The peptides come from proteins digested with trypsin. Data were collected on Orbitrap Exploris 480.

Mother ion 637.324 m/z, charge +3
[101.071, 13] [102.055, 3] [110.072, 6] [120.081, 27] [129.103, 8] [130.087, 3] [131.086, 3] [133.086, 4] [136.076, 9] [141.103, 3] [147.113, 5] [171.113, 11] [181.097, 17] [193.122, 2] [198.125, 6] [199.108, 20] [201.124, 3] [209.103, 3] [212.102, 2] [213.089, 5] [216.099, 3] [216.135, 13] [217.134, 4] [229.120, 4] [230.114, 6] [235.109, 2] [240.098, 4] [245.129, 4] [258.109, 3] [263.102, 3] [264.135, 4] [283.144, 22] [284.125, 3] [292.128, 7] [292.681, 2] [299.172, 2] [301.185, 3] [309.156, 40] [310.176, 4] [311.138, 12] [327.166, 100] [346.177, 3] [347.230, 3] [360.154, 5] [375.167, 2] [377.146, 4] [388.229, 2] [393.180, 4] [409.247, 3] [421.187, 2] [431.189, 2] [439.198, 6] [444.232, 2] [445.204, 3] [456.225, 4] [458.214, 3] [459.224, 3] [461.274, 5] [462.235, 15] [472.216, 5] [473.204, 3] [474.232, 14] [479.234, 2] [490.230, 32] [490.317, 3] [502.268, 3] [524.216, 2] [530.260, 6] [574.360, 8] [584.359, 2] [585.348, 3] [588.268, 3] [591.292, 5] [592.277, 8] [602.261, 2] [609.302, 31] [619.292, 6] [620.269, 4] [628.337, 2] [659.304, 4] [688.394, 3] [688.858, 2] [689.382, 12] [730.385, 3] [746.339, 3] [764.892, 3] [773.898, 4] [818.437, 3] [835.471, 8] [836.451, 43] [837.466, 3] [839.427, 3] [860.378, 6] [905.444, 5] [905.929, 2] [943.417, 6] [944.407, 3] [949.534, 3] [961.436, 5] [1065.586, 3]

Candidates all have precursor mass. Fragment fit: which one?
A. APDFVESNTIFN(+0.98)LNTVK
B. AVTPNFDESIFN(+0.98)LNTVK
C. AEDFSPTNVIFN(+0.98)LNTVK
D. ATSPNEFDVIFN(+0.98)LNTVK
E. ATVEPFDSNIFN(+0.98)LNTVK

A, that is, APDFVESNTIFN(+0.98)LNTVK.

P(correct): 99%
Peak assignments: 102.055 (Imm-E), 120.081 (Imm-F), 129.103 (y1-H2O), 130.087 (y1-NH3), 141.103 (a2), 147.113 (y1), 284.125 (b3), 347.230 (y3), 360.154 (PDF internal), 431.189 (b4), 459.224 (PDFV internal), 461.274 (y4), 490.230 (FN(+0.98)LN internal), 502.268 (a5), 530.260 (b5), 574.360 (y5), 588.268 (PDFVE internal), 659.304 (b6), 689.382 (y6), 746.339 (b7), 818.437 (y7-H2O), 836.451 (y7), 860.378 (b8), 943.417 (b9-H2O), 944.407 (b9-NH3), 949.534 (y8), 961.436 (b9)